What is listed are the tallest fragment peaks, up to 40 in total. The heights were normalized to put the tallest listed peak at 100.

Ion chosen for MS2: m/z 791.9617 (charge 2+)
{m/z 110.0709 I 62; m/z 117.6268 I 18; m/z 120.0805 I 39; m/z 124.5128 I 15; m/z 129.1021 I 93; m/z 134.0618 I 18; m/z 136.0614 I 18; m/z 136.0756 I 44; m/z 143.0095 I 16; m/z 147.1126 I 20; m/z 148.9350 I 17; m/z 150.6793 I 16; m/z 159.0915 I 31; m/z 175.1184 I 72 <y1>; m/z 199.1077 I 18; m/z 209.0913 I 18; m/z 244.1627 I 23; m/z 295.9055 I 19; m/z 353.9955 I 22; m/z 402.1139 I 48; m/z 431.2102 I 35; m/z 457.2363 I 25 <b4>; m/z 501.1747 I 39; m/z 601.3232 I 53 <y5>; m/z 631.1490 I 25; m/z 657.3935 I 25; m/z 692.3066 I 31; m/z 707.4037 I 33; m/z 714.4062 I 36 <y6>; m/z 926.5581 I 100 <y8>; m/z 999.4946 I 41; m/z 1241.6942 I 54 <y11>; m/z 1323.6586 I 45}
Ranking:
1. KNVDTVLVLPSIER 0.90
Modifications: none; Chemical formula: C70H123N19O22; Monoisotopic mass: 1581.9090 Da; Matched intensity: 29%; Backbone bonds with an ion: 6 of 13; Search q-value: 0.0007; Neutral mass: 1581.909 Da; Order not fixed by the main ion series: K1-V3, T5-V6, L7-V8, P10-E13

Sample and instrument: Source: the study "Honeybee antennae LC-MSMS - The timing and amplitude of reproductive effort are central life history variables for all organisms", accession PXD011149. Source species: Apis mellifera. The protease used was trypsin. The mass spectrometer was Q Exactive.